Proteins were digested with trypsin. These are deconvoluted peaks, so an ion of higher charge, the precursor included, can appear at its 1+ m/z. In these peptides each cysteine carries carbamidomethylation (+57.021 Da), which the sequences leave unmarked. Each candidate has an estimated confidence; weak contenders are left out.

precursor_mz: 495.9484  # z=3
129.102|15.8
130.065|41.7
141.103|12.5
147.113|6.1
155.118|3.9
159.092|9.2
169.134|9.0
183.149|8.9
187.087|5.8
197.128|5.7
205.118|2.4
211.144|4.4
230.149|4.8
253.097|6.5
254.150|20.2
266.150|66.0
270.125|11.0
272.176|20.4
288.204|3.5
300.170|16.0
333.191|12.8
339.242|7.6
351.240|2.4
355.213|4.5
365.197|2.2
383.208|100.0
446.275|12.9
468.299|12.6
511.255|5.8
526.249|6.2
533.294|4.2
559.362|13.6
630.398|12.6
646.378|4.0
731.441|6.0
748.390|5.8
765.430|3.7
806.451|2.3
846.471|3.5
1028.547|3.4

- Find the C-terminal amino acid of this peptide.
  K (lysine).

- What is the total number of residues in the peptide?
  A total of 13 residues.

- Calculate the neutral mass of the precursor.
  M = (m/z − 1.00728) × 3 = 1484.823 Da.

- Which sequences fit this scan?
  TKPIAEDTAILWK (confident)

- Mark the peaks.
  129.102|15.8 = y1-H2O
130.065|41.7 = n/a
141.103|12.5 = n/a
147.113|6.1 = y1
155.118|3.9 = n/a
159.092|9.2 = immonium W
169.134|9.0 = n/a
183.149|8.9 = n/a
187.087|5.8 = n/a
197.128|5.7 = n/a
205.118|2.4 = n/a
211.144|4.4 = n/a
230.149|4.8 = b2
253.097|6.5 = n/a
254.150|20.2 = n/a
266.150|66.0 = n/a
270.125|11.0 = n/a
272.176|20.4 = n/a
288.204|3.5 = n/a
300.170|16.0 = n/a
333.191|12.8 = y2
339.242|7.6 = n/a
351.240|2.4 = n/a
355.213|4.5 = n/a
365.197|2.2 = n/a
383.208|100.0 = n/a
446.275|12.9 = y3
468.299|12.6 = n/a
511.255|5.8 = n/a
526.249|6.2 = n/a
533.294|4.2 = n/a
559.362|13.6 = y4
630.398|12.6 = y5
646.378|4.0 = n/a
731.441|6.0 = y6
748.390|5.8 = n/a
765.430|3.7 = n/a
806.451|2.3 = n/a
846.471|3.5 = y7
1028.547|3.4 = y9-H2O

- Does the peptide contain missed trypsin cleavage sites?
  There are none.